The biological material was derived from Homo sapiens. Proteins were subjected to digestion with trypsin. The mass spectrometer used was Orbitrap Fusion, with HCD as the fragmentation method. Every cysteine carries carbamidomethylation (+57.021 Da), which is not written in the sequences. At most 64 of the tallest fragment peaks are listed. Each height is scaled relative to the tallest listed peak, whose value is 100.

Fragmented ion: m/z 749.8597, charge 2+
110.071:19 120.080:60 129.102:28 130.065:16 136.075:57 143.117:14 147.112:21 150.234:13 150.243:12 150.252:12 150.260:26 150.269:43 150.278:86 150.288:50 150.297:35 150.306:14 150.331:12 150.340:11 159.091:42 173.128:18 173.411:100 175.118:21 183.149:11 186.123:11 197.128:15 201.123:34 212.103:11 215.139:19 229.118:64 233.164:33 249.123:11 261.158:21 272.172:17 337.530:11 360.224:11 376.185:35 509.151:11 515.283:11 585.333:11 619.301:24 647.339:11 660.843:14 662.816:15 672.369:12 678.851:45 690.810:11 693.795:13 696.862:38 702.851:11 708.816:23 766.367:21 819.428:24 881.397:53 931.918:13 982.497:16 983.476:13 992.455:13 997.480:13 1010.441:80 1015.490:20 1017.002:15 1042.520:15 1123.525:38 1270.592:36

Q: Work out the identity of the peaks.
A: 120.08 (immonium F), 129.10 (y1-H2O), 147.11 (y1), 201.12 (a2), 229.12 (b2), 261.16 (y2), 360.22 (y3), 376.19 (b3), 619.30 (y6), 766.37 (y7), 881.40 (y8), 1010.44 (y9), 1123.53 (y10), 1270.59 (y11)

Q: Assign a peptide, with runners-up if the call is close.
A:
- VEFLEDFGSDVNK (near certain, 99%)

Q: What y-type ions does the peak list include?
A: y1, y2, y3, y6, y7, y8, y9, y10 and y11.